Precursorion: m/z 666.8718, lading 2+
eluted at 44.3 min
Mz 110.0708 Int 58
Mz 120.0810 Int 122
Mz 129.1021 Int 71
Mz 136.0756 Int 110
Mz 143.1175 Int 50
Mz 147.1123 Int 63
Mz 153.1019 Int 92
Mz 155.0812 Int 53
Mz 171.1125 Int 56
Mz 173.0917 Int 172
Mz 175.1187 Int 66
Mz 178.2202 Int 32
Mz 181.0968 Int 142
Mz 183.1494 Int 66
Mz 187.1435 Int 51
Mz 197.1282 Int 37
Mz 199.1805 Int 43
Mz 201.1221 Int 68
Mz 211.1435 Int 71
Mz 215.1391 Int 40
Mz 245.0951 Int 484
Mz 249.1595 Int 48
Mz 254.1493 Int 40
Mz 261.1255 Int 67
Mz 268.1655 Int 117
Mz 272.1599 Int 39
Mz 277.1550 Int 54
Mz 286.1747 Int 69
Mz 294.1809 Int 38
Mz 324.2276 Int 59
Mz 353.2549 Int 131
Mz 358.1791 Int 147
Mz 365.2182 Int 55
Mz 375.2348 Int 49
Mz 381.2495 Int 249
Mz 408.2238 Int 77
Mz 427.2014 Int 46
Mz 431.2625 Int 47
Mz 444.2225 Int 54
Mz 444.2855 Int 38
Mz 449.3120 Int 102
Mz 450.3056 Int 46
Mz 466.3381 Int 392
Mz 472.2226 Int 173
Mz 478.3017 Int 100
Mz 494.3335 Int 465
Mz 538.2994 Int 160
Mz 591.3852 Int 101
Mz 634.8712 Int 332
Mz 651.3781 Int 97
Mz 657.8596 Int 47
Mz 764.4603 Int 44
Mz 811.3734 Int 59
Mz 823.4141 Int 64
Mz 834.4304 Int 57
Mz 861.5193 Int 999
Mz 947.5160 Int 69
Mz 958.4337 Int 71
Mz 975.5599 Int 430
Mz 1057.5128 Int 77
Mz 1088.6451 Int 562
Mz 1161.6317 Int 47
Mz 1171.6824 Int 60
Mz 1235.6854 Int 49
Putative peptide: PM(ox)LNPLIYSLR
ID confidence: uncertain, 60%
Next best: PM(ox)LNPIIYSLR - outside chance, 25%; PM(ox)LNPILYSLR - outside chance, 15%
Explained peaks for the first candidate:
imm. Y	136.0756
y1	175.1187
b2-64	181.0968
int(PL-28)	183.1494
int(SL)	201.1221
int(PL)	211.1435
b2	245.0951
int(IY-28)	249.1595
int(M(ox)L)	261.1255
int(IY)	277.1550
b3-64	294.1809
int(PLI)	324.2276
b3	358.1791
y3	375.2348
b4-64	408.2238
y7^2+	431.2625
a4	444.2225
b4	472.2226
y4	538.2994
prec-64^2+	634.8712
y5	651.3781
prec-18^2+	657.8596
y6	764.4603
y7	861.5193
y8	975.5599
y9	1088.6451
y10-64	1171.6824
y10	1235.6854

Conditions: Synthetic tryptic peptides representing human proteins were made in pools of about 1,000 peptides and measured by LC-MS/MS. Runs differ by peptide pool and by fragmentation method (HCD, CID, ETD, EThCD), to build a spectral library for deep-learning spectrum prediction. These are HCD spectra acquired on Orbitrap Fusion ETD. Material: synthetic peptides.